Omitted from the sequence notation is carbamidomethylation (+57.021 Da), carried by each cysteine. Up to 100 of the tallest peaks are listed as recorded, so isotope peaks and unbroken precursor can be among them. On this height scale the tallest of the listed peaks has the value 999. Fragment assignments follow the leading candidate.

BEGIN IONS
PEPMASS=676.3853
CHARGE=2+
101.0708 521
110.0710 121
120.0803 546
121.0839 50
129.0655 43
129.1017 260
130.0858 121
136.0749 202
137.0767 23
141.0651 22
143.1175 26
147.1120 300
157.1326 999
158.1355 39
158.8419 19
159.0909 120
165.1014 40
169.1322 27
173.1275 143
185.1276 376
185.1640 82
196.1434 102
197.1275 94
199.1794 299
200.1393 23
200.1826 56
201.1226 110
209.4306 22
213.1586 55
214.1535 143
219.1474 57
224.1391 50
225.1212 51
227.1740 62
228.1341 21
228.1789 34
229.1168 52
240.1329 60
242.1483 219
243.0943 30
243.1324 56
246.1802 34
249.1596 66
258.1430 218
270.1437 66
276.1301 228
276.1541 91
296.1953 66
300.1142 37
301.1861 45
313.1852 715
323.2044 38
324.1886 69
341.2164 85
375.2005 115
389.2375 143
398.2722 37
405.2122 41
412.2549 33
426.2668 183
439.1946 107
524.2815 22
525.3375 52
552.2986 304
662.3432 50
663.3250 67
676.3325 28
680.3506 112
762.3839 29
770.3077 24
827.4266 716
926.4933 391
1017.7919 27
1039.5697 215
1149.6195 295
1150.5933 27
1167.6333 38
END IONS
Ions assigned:
  147.1120 y1+ +K
  276.1541 y2+ +E
  389.2375 y3+ +L
  552.2986 y4+ +Y
  680.3506 y5+ +Q
  827.4266 y6+ +F
  926.4933 y7+ +V
  1039.5697 y8+ +L
  1167.6333 y9+ +Q
  185.1276 b2+ +AI
  313.1852 b3+ +Q
  426.2668 b4+ +L
  525.3375 b5+ +V
  129.1017 y1-H2O+
  130.0858 y1-NH3+
  258.1430 y2-H2O+
  662.3432 y5-H2O+
  663.3250 y5-NH3+
  405.2122 y6-H2O++
  1149.6195 y9-H2O+
  157.1326 a2+
  398.2722 a4+
  185.1640 LV-CO internal
  213.1586 LV internal
  214.1535 IQ-CO internal
  225.1212 LE-H2O internal
  242.1483 IQ internal
  243.1324 LE internal
  341.2164 QLV internal
  375.2005 VFQ internal
  439.1946 FQY internal
  101.0708 Imm-Q
  120.0803 Imm-F
  136.0749 Imm-Y
  121.0839 Imm-F isotope
  137.0767 Imm-Y isotope
  158.1355 a2+ isotope
Assignment: AIQLVFQYLEK
Estimated probability: 0.99
Elemental formula: C65H102N14O17 | Mass error: +1.0 ppm | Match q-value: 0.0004 | Measured neutral mass: 1350.756 Da | Residues the ladder does not order: A1-I2

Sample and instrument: Proteolytic enzyme: trypsin. Spectra were acquired on Q Exactive. The software merged each recognised isotope cluster into one peak at charge 1.